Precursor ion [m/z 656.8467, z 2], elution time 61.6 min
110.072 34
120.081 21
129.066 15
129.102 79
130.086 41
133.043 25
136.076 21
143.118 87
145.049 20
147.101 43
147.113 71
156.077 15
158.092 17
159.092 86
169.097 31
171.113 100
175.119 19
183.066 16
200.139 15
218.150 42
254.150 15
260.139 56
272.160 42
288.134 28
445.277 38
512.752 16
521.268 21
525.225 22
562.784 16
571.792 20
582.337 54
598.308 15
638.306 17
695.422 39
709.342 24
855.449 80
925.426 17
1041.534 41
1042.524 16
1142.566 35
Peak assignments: 147.113 -> y1 +K, 218.150 -> y2 +A, 445.277 -> y4 +NL, 582.337 -> y5 +H, 695.422 -> y6 +L, 855.449 -> y7 +C[+57.0215], 1041.534 -> y8 +W, 521.268 -> y8 2+, 1142.566 -> y9 +T, 571.792 -> y9 2+, 171.113 -> b2 +VA, 272.160 -> b3 +T, 129.102 -> y1-H2O, 130.086 -> y1-NH3, 200.139 -> y2-H2O, 512.752 -> y8-NH3 2+, 562.784 -> y9-H2O 2+, 598.308 -> y10-H2O 2+, 254.150 -> b3-H2O, 143.118 -> a2, 260.139 -> internal TW-CO, 288.134 -> internal TW, 525.225 -> internal C[+57.0215]LHN, 110.072 -> Imm-H, 133.043 -> Imm-C(cam), 159.092 -> Imm-W
Best hit: VATWC[+57.0215]LHNLAK
Estimated probability: 99%
Mods: carbamidomethylation on C5 | Calculated monoisotopic mass: 1311.6758 Da | Matched intensity: 79% | Protein match: Importin subunit alpha (CHLRE_02g094350v5, A0A2K3E1G3) | Neutral mass: 1311.679 Da | Order not fixed by the main ion series: V1-A2, N8-L9

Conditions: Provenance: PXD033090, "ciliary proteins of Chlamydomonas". The sample comes from Chlamydomonas reinhardtii. Experimental condition: strain: 21gr (CC-1690, mt+); genotype: wild type; material: cilia. Peptides were generated by digestion with trypsin. Which instrument and fragmentation? Q Exactive HF and HCD.